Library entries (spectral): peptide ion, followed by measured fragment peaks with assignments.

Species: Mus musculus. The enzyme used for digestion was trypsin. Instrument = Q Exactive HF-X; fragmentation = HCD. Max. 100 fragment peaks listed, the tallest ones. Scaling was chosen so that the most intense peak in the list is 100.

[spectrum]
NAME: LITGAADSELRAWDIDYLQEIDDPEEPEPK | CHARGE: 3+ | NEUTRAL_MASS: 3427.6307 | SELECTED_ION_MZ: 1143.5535
242.150 | 8% int. LQ; 244.093 | 8%; 244.166 | 40% y(2); 258.108 | 12% int. QE; 279.098 | 6% int. DY; 297.155 | 12%;
341.218 | 31%; 343.195 | 7% int. ITGA; 356.150 | 10%; 373.135 | 13%; 392.182 | 7% int. IDY; 416.178 | 5%;
456.280 | 5% b(5); 470.261 | 54% y(4); 486.179 | 22%; 509.309 | 12% b(6)-H2O; 526.776 | 7%; 581.294 | 7% y(5)-H2O;
585.250 | 14%; 586.338 | 24%; 599.305 | 13% y(5); 601.247 | 5%; 674.352 | 10%; 674.849 | 16%;
675.351 | 17%; 697.380 | 5%; 704.318 | 5% y(12)-H2O^2; 714.406 | 13%; 750.379 | 7% b(14)^2; 751.354 | 13%;
825.398 | 100% y(7); 859.453 | 7%; 864.435 | 12% b(16)^2; 916.489 | 13%; 940.423 | 30% y(8); 957.375 | 23%;
958.376 | 25%; 1029.577 | 10%; 1051.541 | 34%; 1052.547 | 43%; 1055.446 | 48% y(9); 1123.588 | 13%;
1168.537 | 38% y(10); 1198.644 | 16% b(12); 1272.597 | 7%; 1273.579 | 15%; 1297.582 | 35% y(11); 1327.693 | 12%;
1347.695 | 21%; 1348.696 | 41%; 1384.729 | 12% b(13); 1408.613 | 21% y(12)-NH3; 1425.641 | 21% y(12); 1427.694 | 9%;
1499.750 | 17% b(14); 1501.708 | 16%; 1538.724 | 11% y(13); 1552.205 | 7%; 1601.721 | 11%; 1612.835 | 11% b(15);
1701.784 | 6% y(14); 1727.862 | 15% b(16); 1729.845 | 7%; 1777.823 | 6%; 1816.847 | 6%; 1818.808 | 3%;
1890.942 | 11% b(17); 1906.897 | 2%; 1962.902 | 2%; 1975.976 | 3%; 2004.015 | 12% b(18); 2034.910 | 3%;
2132.019 | 3%; 2148.948 | 3%; 2263.048 | 2%; 2278.016 | 3%; 2378.042 | 4%; 2604.282 | 2%;
2605.181 | 3%; 2606.225 | 2%; 2734.201 | 2%
Match confidence: 99%